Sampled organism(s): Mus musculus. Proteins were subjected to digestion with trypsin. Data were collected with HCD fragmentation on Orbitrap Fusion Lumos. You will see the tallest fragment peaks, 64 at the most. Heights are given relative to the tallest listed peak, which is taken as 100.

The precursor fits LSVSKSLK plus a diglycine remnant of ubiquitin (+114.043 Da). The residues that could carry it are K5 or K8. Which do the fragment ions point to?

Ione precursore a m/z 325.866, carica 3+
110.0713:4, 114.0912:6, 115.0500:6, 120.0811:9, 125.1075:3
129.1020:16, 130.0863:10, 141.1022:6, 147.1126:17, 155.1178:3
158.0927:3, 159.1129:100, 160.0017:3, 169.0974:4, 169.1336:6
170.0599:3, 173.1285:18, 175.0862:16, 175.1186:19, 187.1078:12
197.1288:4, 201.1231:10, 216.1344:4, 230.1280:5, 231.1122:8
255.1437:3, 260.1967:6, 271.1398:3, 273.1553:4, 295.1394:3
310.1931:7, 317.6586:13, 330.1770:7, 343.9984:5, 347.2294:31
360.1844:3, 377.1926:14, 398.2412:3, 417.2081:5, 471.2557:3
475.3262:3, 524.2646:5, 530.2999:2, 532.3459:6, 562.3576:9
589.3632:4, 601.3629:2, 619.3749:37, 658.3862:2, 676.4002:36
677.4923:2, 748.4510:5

The modification is assigned to K5: LSVSK[GG]SLK. Fits K5, not K8: y1 at 147.1126, y2 at 260.1967 and y3 at 347.2294.

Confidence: firm
Fragment ions:
y5 676.4002
y3 347.2294
a2 173.1285
y1 147.1126
y1-H2O 129.1020
y1-NH3 130.0863
b2 201.1231
y2 260.1967
int. SK[GG]S 417.2081
y4 589.3632
y5-H2O 658.3862